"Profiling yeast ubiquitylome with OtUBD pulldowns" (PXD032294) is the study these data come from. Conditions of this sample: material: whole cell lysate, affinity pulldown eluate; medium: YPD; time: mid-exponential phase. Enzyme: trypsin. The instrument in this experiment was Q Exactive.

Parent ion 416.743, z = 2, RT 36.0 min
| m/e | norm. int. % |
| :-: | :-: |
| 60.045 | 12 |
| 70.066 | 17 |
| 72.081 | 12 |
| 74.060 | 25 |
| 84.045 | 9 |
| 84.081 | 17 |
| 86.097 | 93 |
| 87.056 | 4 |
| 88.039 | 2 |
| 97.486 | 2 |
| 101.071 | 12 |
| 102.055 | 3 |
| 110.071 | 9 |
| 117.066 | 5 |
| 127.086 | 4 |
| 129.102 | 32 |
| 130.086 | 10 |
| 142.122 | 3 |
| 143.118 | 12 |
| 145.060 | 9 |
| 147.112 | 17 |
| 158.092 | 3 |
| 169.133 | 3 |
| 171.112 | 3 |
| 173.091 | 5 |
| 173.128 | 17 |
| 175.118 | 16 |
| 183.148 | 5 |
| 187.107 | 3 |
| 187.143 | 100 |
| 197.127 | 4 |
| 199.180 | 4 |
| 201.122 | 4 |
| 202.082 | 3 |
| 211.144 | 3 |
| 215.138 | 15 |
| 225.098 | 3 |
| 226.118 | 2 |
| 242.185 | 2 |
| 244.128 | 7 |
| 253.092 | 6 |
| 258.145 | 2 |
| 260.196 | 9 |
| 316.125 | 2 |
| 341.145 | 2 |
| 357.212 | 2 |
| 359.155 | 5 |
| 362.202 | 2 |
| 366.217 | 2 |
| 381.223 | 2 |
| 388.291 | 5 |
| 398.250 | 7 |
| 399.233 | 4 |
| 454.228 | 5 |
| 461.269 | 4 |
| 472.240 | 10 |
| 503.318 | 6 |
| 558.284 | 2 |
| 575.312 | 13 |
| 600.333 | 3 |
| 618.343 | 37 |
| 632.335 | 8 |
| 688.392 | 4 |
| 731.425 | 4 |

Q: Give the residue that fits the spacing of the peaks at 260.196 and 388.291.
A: The gap equals 128.095 and corresponds to lysine (K), which has a residue mass of 128.095.

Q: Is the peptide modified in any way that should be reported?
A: Modifications to report: none.

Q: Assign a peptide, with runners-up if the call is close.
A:
1. TLDDKLK | secure

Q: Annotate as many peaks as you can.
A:
y1 147.112
y2 260.196
y3 388.291
y4 503.318
y5 618.343
y6 731.425
y6(2+) 366.217
b2 215.138
y1-H2O 129.102
y1-NH3 130.086
y2-H2O 242.185
y5-H2O 600.333
y6-H2O(2+) 357.212
b2-H2O 197.127
a1 74.060
a2 187.143
int. DK 244.128
int. DDK 359.155
int. LDDK 472.240
Imm-K-NH3 84.081
Imm-L/I 86.097
Imm-D 88.039

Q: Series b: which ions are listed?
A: b2.

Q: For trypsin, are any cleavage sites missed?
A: 1, after K5.

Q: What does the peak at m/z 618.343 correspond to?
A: The peak at m/z 618.343 is the ion y5, which here means the last 5 residues (DDKLK), charge 1+.

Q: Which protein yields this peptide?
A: Acetyl-CoA carboxylase (ACC1, Q00955), residues 2181 to 2187.